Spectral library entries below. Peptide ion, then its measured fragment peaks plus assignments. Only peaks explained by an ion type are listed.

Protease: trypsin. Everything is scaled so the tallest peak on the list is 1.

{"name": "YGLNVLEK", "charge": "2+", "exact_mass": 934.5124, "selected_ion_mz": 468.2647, "mz_values": [72.082,84.045,84.082,86.097,87.056,129.103,130.087,136.076,147.113,185.165,193.098,213.159,221.093,228.134,258.146,276.153,285.157,327.203,384.225,389.239,488.307,530.255,602.349], "intensity_values": [0.29,0.11,0.23,0.57,0.03,0.20,0.15,1.00,0.20,0.03,0.03,0.02,0.11,0.03,0.07,0.03,0.02,0.02,0.02,0.08,0.02,0.02,0.07], "annotation": ["imm(V)","imm(E-H2O)","imm(K-NH3)","imm(L/I)","imm(N)","y1-H2O","y1-NH3","imm(Y)","y1","internal-VL-CO","a2","internal-VL","b2","internal-LN","y2-H2O","y2","internal-GLN","internal-LNV","internal-GLNV","y3","y4","b5-NH3","y5"]}
Estimated probability: 99%

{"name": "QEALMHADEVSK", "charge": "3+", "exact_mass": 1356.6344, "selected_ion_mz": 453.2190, "mz_values": [102.056,104.053,110.072,129.103,130.086,147.113,157.133,185.129,216.134,230.115,234.145,240.098,241.082,258.111,269.106,311.136,333.213,346.667,382.189,393.194,424.220,439.696,447.214,447.549,458.714,462.255,504.216,515.256,515.760,550.775,555.257,577.284,648.320,785.378,879.376,916.419], "intensity_values": [0.04,0.06,1.00,1.00,0.40,0.45,0.22,0.06,0.13,0.04,0.41,0.05,0.19,0.04,0.22,0.05,0.12,0.06,0.04,0.53,0.31,0.13,0.24,0.35,0.29,0.12,0.16,0.16,0.19,0.24,0.24,0.12,0.64,0.38,0.04,0.06], "annotation": ["imm(E)","imm(M)","imm(H)","y1-H2O","y1-NH3","y1","internal-AL-CO","internal-AL","y2-H2O","a2","y2","b2-H2O","b2-NH3","b2","internal-MH","b3-H2O","y3","b6-H2O 2+","internal-LMH","y7 2+","b4-H2O","b8-H2O 2+","precursor-H2O 3+","precursor-H2O 3+ M+1","y8 2+","y4","b9-H2O 2+","y9 2+","y9 2+ M+1","y10 2+","b5-H2O","y5","y6","y7","b8-NH3","y8"]}
Estimated probability: 99%

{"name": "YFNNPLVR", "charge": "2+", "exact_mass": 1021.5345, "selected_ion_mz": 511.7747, "mz_values": [72.082,86.097,87.056,120.081,136.076,175.119,211.144,229.093,257.160,262.119,274.188,283.144,311.139,376.159,425.181,430.241,467.299,484.325,581.337,598.368,695.384,712.411,859.475], "intensity_values": [0.02,0.17,0.03,0.38,1.00,0.17,0.01,0.04,0.01,0.04,0.05,0.63,0.10,0.01,0.03,0.06,0.02,0.36,0.01,0.17,0.07,0.56,0.04], "annotation": ["imm(V)","imm(L/I)","imm(N)","imm(F)","imm(Y)","y1","internal-PL","internal-NN","y2-NH3","internal-FN","y2","a2","b2","internal-FNN","b3","y7 2+","y4-NH3","y4","y5-NH3","y5","y6-NH3","y6","y7"]}
Estimated probability: 99%